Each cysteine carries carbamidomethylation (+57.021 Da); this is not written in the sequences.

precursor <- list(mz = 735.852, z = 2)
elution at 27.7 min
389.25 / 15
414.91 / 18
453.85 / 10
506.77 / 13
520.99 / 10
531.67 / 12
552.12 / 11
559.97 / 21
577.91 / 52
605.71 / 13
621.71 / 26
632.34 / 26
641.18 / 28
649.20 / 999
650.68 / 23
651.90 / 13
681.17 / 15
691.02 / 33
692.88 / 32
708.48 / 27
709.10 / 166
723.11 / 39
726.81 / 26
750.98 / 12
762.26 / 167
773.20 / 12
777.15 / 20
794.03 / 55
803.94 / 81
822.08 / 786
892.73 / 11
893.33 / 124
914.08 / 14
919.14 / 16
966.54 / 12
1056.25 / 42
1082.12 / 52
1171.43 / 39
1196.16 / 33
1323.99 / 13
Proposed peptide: VAEDYMIPYNQK
Confidence in the match: secure, 99%
Calculated mass: 1469.6861 Da | Intensity explained: 87% | Bond coverage: 9 of 11 | Protein: UDP-galactopyranose mutase (C8U37_10244, A0A2T5IQ39) | Position in protein: 144-155
Ion assignments: 559.97 [b5-H2O] | 577.91 [b5] | 649.20 [y5] | 650.68 [y10(2+)] | 691.02 [b6-H2O] | 709.10 [b6] | 726.81 [prec-H2O(2+)] | 762.26 [y6] | 794.03 [a7] | 803.94 [b7-H2O] | 822.08 [b7] | 893.33 [y7] | 919.14 [b8] | 1056.25 [y8] | 1082.12 [b9] | 1171.43 [y9] | 1196.16 [b10]

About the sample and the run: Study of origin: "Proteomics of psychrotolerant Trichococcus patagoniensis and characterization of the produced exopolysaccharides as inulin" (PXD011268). The sample originates from Trichococcus patagoniensis. Sample details: strain: DSM 18806T; material: cells; treatment: growth at 30 °C; extract: French press lysate, in-gel tryptic digest; fraction: gel slice b. For digestion, trypsin was used. Peptides were fragmented with CID and the spectra were recorded on LTQ Orbitrap. MS2 resolution: low (0.5 m/z tolerance).